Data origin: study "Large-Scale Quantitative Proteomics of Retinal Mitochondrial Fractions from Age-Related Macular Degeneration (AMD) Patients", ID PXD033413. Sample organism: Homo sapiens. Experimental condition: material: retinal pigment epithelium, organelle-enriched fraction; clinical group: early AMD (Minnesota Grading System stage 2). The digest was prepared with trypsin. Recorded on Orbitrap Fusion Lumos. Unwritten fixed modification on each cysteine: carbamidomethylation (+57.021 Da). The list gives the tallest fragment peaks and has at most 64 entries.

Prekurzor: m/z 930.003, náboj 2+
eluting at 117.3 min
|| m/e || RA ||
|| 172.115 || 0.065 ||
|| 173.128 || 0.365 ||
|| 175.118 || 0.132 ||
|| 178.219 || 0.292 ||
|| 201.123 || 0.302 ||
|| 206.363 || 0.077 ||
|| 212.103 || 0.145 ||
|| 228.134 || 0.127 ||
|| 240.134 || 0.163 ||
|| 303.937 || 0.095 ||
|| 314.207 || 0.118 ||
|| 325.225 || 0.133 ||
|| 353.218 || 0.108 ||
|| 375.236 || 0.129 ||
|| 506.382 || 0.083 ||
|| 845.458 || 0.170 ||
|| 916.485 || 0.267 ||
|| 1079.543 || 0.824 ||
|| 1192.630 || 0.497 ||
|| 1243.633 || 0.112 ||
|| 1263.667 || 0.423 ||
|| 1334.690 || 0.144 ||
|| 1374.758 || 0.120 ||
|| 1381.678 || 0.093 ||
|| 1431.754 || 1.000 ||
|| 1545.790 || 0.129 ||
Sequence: SLLNPAAIYANNEISLR (confidence 0.99)
Explained intensity: 80%; Bonds covered: 10 of 16; Protein's organism: Homo sapiens; Residues the ladder does not order: S1-L2, A10-I14, S15-L16
Assignments: 175.118 is y1; 375.236 is y3; 916.485 is y8; 1079.543 is y9; 1192.630 is y10; 1263.667 is y11; 1334.690 is y12; 1431.754 is y13; 1545.790 is y14; 201.123 is b2; 314.207 is b3; 173.128 is a2; 212.103 is NP internal; 228.134 is LN internal; 240.134 is PAA internal; 353.218 is PAAI internal